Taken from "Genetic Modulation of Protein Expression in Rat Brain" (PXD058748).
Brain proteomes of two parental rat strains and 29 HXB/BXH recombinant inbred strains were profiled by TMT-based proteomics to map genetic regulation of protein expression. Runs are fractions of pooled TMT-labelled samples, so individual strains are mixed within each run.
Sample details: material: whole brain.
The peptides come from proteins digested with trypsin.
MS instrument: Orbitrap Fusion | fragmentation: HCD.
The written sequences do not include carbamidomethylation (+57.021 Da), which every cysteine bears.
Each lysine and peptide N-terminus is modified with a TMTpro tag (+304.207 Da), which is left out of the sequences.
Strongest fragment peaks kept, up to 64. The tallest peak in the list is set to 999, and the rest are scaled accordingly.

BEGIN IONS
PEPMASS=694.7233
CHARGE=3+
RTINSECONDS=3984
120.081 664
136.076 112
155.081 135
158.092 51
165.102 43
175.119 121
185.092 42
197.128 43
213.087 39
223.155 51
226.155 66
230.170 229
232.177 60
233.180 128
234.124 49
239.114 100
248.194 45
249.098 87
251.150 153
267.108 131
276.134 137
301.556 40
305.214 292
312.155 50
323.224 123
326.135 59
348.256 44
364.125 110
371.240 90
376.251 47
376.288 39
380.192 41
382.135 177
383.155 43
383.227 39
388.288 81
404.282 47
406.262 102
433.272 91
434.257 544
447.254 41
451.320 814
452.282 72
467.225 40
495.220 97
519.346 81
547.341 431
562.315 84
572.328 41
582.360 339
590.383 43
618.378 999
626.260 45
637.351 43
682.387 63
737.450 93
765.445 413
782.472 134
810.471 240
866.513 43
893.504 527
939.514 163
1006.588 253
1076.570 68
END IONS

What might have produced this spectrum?
  EIAFQLHEDLMK: firm

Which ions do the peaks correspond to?
b3 = 618.38; y1 = 451.32; imm F = 120.08; b1 = 434.26; b5 = 893.50; b2 = 547.34; b4 = 765.45; y2 = 582.36; intact tag = 305.21; b6 = 1006.59; y4 = 810.47; int HED = 382.14; y5 = 939.51; int LH = 251.15; int FQ = 276.13; int HE = 267.11; int HED-H2O = 364.13; a1 = 406.26; int HE-CO = 239.11; int LHED = 495.22; a4 = 737.45; int HE-H2O = 249.10; a2 = 519.35; y6 = 1076.57; int LH-CO = 223.16; a3 = 590.38; b7++ = 572.33; int LHE = 380.19

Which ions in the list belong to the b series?
b1, b2, b3, b4, b5, b6 and b7.

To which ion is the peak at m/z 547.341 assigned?
The peak at m/z 547.341 is assigned to b2, which represents the first 2 residues (EI), charge 1+.

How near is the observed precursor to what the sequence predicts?
Theoretical m/z 694.7232; mass error +0.2 ppm.

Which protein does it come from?
SLIT-ROBO Rho GTPase-activating protein 1 (Srgap1, F1M287), residues 145 to 156.